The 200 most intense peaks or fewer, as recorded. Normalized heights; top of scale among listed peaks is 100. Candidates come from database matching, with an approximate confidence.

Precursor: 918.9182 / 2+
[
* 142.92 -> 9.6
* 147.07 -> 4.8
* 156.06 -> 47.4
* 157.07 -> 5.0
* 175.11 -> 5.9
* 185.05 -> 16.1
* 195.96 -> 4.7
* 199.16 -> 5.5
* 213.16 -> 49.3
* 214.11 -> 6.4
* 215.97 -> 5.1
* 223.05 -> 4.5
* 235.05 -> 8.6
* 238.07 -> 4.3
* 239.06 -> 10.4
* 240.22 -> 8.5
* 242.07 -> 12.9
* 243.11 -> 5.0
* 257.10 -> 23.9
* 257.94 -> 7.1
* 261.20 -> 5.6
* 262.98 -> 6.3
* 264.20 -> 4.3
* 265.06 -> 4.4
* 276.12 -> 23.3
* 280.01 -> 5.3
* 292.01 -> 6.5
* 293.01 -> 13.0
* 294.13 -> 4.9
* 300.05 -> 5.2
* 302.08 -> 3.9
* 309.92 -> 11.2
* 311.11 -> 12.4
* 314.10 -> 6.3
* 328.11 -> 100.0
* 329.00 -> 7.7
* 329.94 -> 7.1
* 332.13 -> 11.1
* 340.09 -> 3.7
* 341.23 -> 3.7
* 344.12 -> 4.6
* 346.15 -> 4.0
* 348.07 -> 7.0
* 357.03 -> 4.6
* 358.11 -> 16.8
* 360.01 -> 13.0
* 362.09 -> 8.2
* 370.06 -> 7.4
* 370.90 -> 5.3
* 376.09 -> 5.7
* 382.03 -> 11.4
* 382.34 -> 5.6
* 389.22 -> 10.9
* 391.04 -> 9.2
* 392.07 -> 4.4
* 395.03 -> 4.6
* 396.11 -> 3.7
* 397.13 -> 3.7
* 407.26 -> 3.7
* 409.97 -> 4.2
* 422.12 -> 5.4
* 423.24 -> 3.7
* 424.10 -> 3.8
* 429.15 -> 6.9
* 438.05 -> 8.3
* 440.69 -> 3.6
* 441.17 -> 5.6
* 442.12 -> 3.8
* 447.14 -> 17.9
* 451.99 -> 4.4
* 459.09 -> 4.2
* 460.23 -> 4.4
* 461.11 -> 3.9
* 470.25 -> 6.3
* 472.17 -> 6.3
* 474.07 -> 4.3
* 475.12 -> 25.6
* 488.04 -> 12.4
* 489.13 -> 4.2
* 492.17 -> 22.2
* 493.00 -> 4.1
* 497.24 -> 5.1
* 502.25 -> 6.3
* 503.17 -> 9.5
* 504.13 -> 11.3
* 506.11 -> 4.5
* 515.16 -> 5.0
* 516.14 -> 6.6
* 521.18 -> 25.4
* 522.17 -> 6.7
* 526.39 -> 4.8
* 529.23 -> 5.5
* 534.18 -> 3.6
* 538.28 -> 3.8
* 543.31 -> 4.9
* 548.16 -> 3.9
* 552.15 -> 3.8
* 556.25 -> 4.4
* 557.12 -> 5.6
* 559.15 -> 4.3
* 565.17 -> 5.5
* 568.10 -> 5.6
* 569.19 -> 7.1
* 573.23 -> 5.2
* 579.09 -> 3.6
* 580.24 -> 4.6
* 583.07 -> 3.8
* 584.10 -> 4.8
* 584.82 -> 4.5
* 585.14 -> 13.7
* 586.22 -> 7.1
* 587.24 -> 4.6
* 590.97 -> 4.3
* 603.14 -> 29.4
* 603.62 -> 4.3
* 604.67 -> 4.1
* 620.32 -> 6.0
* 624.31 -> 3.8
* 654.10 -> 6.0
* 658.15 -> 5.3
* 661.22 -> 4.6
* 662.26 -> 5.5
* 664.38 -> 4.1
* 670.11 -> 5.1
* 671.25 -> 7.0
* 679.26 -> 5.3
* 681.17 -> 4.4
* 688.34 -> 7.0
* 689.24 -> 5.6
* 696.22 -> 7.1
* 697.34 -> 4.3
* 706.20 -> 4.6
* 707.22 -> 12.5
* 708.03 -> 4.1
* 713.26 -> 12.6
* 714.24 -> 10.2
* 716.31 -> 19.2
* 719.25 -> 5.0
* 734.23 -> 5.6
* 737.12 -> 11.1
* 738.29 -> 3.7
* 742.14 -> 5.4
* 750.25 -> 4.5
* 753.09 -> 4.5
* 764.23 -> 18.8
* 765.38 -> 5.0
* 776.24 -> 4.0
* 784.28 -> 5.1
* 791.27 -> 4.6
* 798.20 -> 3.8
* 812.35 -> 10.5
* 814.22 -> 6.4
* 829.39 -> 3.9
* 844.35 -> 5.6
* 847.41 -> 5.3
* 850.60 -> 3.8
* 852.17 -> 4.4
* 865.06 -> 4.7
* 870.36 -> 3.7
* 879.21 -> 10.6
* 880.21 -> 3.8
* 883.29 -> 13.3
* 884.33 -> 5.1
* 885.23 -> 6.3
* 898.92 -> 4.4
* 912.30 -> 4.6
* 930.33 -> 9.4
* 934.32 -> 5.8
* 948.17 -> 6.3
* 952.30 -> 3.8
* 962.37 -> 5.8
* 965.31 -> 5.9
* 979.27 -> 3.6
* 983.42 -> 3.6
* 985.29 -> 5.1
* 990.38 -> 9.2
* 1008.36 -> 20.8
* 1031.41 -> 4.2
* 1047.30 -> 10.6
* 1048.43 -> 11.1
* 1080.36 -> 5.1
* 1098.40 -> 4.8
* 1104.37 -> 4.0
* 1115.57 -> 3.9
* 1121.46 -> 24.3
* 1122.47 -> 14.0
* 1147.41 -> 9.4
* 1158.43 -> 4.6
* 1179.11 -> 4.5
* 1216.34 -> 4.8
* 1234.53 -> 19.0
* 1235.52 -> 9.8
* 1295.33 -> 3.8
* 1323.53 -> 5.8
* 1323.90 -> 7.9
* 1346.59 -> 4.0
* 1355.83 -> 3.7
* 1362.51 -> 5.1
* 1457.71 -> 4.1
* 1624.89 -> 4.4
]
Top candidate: DPDFQILEDGSVYTTH, 99%
Modifications: none
Elemental formula: C81H117N19O30
Theoretical neutral mass: 1835.8214 Da
Precursor error: +0.3 ppm
Intensity explained: 38%
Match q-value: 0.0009
Precursor neutral mass: 1835.822 Da
Specificity: one end was not made by the enzyme
Marked peaks:
- 156.06: y1
- 185.05: a2
- 213.16: b2
- 239.06: y2-H2O
- 257.10: y2
- 300.05: a3
- 328.11: b3
- 340.09: y3-H2O
- 358.11: y3
- 447.14: a4
- 475.12: b4
- 503.17: y4-H2O
- 521.18: y4
- 522.17: y4 isotope
- 585.14: b5-H2O
- 603.14: b5
- 620.32: y5
- 688.34: a6
- 707.22: y6
- 708.03: y6 isotope
- 716.31: b6
- 764.23: y7
- 765.38: y7 isotope
- 812.35: b7-NH3
- 829.39: b7
- 879.21: y8
- 880.21: y8 isotope
- 990.38: y9-H2O
- 1008.36: y9
- 1121.46: y10
- 1122.47: y10 isotope
- 1234.53: y11
- 1235.52: y11 isotope
- 1362.51: y12

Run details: The proteins were cleaved with trypsin. The fragments were produced by HCD. Low-resolution MS/MS; allow 0.5 m/z on fragment masses.